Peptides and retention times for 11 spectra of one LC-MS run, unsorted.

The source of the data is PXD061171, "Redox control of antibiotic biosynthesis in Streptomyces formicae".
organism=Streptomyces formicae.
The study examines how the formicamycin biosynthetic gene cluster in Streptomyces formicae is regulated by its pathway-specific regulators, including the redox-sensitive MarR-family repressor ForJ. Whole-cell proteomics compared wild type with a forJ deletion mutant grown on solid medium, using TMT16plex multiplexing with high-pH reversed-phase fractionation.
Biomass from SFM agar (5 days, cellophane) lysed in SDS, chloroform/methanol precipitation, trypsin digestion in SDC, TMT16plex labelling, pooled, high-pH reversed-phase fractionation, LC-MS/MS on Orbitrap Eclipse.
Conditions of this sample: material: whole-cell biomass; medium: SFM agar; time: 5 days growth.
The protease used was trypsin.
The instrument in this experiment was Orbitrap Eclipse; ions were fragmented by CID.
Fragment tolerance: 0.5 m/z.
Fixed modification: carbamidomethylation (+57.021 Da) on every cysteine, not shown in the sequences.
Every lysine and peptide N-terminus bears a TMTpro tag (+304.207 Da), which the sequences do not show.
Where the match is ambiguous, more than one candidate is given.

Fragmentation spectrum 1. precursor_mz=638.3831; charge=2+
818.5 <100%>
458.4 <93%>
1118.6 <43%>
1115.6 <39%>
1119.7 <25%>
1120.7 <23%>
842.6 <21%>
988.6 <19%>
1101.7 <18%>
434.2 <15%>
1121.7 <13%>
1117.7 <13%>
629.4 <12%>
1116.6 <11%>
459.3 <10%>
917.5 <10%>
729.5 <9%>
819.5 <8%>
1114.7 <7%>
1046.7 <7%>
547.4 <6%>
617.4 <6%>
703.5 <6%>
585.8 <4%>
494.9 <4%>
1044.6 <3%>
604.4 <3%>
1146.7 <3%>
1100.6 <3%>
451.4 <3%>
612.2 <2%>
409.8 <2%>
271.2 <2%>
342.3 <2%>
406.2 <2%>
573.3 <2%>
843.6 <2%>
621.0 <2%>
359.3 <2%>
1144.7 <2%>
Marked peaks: 359.3 y3, 458.4 y4, 573.3 y5, 729.5 y7, 842.6 y8, 434.2 b1, 547.4 b2, 604.4 b3, 703.5 b4, 818.5 b5, 917.5 b6, 988.6 b7, 1101.7 b8, 271.2 y2-NH3, 342.3 y3-NH3, 406.2 a1, 629.4 precursor-H2O++, 459.3 y4 isotope, 819.5 b5 isotope, 843.6 y8 isotope
Interpretation: ELGVDVALR 0.99
RT: 70.9 min

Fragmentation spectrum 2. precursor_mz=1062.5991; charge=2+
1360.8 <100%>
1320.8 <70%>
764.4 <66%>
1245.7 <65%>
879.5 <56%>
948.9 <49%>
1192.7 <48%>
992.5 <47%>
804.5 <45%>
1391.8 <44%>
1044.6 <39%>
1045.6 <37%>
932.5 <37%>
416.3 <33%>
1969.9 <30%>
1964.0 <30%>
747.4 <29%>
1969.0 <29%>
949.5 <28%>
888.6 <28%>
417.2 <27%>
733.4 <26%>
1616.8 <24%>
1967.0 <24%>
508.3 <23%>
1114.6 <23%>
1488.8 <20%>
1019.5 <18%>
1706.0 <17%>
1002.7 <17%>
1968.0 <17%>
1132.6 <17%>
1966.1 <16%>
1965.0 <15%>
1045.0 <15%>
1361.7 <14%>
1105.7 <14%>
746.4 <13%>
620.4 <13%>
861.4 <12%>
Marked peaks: 508.3 y2, 764.4 y4, 879.5 y5, 992.5 y6, 1105.7 y7, 1192.7 y8, 1320.8 y10, 1391.8 y11, 1706.0 y15, 620.4 b4, 733.4 b5, 804.5 b6, 861.4 b7, 932.5 b8, 1019.5 b9, 1132.6 b10, 1245.7 b11, 1360.8 b12, 1488.8 b13, 1616.8 b14, 746.4 y4-H2O, 747.4 y4-NH3, 1002.7 b9-NH3, 1114.6 b10-H2O, 1361.7 b12 isotope
Interpretation: NGGSLAGASIIDQQGK 0.99
RT: 65.1 min

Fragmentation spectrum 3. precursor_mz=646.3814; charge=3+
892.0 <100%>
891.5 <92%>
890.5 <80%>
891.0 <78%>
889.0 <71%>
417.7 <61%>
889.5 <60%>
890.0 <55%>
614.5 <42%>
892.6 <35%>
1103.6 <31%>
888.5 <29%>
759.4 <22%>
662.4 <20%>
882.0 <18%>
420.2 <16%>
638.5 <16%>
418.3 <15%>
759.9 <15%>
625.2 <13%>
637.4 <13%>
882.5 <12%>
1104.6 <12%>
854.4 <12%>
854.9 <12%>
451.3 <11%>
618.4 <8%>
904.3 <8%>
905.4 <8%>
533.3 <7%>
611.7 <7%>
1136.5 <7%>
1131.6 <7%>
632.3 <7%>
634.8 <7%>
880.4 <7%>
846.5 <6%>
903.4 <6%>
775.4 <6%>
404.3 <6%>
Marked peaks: 417.7 y4++, 638.5 y9++, 759.4 y11++, 420.2 b1, 533.3 b2, 662.4 b3, 775.4 b4, 846.5 b5, 1103.6 b8, 882.0 b11++, 1104.6 b8 isotope
Interpretation: DLEIAAADNLKR 0.99
RT: 68.1 min

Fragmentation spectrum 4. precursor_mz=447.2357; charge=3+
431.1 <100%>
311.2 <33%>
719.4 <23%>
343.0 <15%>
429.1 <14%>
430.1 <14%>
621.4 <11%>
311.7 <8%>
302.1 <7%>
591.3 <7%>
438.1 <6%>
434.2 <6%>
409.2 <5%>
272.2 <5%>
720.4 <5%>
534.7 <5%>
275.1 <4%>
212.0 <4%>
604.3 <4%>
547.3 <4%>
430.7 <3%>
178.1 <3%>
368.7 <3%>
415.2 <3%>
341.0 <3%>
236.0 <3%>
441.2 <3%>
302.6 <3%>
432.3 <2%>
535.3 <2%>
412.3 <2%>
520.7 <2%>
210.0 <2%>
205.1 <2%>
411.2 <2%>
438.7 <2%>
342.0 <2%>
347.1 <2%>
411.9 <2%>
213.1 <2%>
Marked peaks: 272.2 y2, 409.2 y3, 621.4 y5, 311.2 y5++, 368.7 y6++, 434.2 b1, 547.3 b2, 604.3 b3, 719.4 b4, 534.7 b7++, 720.4 b4 isotope
Interpretation: ELGDPDHPR 0.99
RT: 39.4 min

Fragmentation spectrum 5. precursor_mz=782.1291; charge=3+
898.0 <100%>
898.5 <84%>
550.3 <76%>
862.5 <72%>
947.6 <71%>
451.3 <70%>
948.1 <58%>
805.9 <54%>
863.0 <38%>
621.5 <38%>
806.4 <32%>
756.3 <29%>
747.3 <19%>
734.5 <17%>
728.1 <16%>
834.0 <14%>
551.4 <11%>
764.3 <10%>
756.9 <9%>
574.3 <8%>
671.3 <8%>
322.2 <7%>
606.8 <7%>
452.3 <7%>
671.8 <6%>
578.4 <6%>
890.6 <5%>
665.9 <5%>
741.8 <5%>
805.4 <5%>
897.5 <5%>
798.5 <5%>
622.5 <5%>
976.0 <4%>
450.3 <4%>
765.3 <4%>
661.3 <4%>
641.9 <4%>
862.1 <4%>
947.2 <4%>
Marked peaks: 451.3 y1, 550.3 y2, 621.5 y3, 734.5 y4, 890.6 y6, 578.4 b3, 606.8 b9++, 671.3 b10++, 728.1 b11++, 756.3 b12++, 805.9 b13++, 862.5 b14++, 898.0 b15++, 947.6 b16++, 747.3 b12-H2O++, 452.3 y1 isotope, 551.4 y2 isotope, 622.5 y3 isotope
Interpretation: SGEPPQQLAELGVLAVK 0.99
RT: 90.3 min

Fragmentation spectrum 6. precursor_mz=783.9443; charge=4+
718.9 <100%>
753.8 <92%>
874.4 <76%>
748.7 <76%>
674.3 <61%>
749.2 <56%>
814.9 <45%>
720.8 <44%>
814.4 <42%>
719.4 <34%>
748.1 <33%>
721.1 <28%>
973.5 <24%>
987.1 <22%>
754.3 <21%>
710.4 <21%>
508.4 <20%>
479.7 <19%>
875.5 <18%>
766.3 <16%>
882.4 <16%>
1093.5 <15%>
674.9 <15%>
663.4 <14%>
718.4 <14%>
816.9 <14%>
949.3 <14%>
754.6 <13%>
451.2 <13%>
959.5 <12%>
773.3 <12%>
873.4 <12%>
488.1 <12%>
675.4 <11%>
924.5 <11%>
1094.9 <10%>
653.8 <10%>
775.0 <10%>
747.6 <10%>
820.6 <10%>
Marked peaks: 488.1 y4, 674.3 y5, 773.3 y6, 874.4 y7, 973.5 y8, 1093.5 y17++, 718.9 b8++, 816.9 b10++, 873.4 b11++, 924.5 b12++, 959.5 b13++, 875.5 y7 isotope
Interpretation: EAEEAIGKPVLTANQVTVWEALR 0.99
RT: 89.9 min

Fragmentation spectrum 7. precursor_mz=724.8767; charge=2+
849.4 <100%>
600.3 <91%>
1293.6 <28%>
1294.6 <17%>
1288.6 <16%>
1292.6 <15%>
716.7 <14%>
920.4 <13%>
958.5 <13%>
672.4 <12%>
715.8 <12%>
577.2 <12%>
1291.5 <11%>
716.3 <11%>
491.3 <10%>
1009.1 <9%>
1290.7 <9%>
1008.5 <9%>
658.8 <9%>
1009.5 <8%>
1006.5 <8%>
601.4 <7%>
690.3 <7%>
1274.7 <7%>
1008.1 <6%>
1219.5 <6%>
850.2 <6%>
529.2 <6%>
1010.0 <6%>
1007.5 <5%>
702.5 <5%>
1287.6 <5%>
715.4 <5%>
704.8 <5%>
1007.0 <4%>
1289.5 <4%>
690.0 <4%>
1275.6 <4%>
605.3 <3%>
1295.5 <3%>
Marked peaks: 529.2 y5, 600.3 y6, 715.4 y7, 958.5 y9, 491.3 b1, 605.3 b2, 849.4 b4, 920.4 b5, 1274.7 b9, 577.2 a2, 715.8 precursor-H2O++, 716.7 precursor-NH3++, 601.4 y6 isotope, 850.2 b4 isotope, 1275.6 b9 isotope
Interpretation: WNEDAPSVAR 0.99
RT: 56.2 min

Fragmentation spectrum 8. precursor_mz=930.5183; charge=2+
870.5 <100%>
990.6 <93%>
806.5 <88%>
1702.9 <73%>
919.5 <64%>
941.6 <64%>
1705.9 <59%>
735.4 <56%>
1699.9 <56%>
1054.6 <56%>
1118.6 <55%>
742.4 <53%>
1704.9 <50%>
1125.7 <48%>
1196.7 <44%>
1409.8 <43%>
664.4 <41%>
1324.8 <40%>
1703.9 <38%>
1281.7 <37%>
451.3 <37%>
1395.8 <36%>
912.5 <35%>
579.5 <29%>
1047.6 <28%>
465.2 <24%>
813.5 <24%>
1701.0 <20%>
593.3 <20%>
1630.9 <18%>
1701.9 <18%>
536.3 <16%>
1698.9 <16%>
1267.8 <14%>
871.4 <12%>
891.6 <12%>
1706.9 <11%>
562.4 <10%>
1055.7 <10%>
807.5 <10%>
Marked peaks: 451.3 y1, 579.5 y2, 742.4 y3, 813.5 y4, 870.5 y5, 941.6 y6, 1054.6 y7, 1125.7 y8, 1196.7 y9, 1267.8 y10, 1324.8 y11, 1395.8 y12, 465.2 b1, 536.3 b2, 593.3 b3, 664.4 b4, 735.4 b5, 806.5 b6, 919.5 b7, 990.6 b8, 1047.6 b9, 1118.6 b10, 1281.7 b11, 1409.8 b12, 562.4 y2-NH3, 891.6 a7, 807.5 b6 isotope, 871.4 y5 isotope, 1055.7 y7 isotope
Interpretation: CAGAAALAGAYQK 0.99
RT: 63.6 min

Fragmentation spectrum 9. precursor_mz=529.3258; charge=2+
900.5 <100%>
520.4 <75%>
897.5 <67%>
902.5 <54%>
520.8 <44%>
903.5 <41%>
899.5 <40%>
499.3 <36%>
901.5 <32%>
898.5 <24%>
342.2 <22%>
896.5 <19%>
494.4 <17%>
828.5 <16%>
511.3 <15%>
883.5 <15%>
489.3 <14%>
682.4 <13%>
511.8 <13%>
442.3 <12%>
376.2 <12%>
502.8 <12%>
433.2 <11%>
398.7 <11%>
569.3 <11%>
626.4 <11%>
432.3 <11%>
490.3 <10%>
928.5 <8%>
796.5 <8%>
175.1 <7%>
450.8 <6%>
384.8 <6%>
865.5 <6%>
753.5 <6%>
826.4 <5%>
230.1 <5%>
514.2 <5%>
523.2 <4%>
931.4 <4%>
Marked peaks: 175.1 y1, 432.3 y4, 569.3 y5, 682.4 y6, 376.2 b1, 489.3 b2, 626.4 b3, 796.5 b5, 883.5 b6, 442.3 b6++, 865.5 b6-H2O, 342.2 b4++ or y6++, 520.4 precursor-H2O++
Interpretation: ALHGLSR 0.99
RT: 43.9 min

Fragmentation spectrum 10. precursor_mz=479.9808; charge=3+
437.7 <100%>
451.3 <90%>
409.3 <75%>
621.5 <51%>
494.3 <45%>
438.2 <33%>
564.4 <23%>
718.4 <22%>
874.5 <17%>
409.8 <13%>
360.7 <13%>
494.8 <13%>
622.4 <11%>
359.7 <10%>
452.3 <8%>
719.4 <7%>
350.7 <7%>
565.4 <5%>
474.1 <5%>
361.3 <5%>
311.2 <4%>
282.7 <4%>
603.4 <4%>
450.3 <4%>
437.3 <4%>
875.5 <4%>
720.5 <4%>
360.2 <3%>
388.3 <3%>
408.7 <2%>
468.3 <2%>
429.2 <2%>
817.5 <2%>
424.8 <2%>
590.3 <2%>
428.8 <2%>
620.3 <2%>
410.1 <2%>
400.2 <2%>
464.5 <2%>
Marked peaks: 451.3 y1, 564.4 y2, 621.5 y3, 311.2 y3++, 360.7 y4++, 424.8 y5++, 718.4 b4, 359.7 b4++, 817.5 b5, 409.3 b5++, 874.5 b6, 437.7 b6++, 494.3 b7++, 603.4 y3-H2O, 350.7 b4-H2O++, 452.3 y1 isotope, 565.4 y2 isotope, 622.4 y3 isotope, 719.4 b4 isotope, 875.5 b6 isotope
Interpretation: ALTQVGLK 0.99
RT: 66.9 min

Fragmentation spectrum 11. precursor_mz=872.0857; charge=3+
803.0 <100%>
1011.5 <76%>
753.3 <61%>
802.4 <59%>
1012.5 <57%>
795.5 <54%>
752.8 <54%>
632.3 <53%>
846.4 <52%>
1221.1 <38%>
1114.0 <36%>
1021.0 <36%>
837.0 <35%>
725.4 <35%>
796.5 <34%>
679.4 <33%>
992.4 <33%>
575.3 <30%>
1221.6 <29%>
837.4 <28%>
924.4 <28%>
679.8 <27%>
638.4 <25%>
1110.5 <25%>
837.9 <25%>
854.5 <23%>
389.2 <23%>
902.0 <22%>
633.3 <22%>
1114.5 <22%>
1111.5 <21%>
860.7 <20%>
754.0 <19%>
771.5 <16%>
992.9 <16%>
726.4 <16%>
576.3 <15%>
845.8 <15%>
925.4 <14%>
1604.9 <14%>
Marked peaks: 389.2 y3, 575.3 y4, 632.3 y5, 795.5 y6, 924.4 y7, 1011.5 y8, 1110.5 y9, 638.4 b3, 725.4 b4, 679.4 b10++, 753.3 b11++, 802.4 b12++, 845.8 b13++, 992.4 b15++, 1021.0 b16++, 1114.0 b17++, 837.0 b13-H2O++, 576.3 y4 isotope, 633.3 y5 isotope, 726.4 b4 isotope, 796.5 y6 isotope, 925.4 y7 isotope, 1012.5 y8 isotope, 1111.5 y9 isotope
Interpretation: YGLSPEAYDGFVSEYGWDVR 0.98
RT: 94.4 min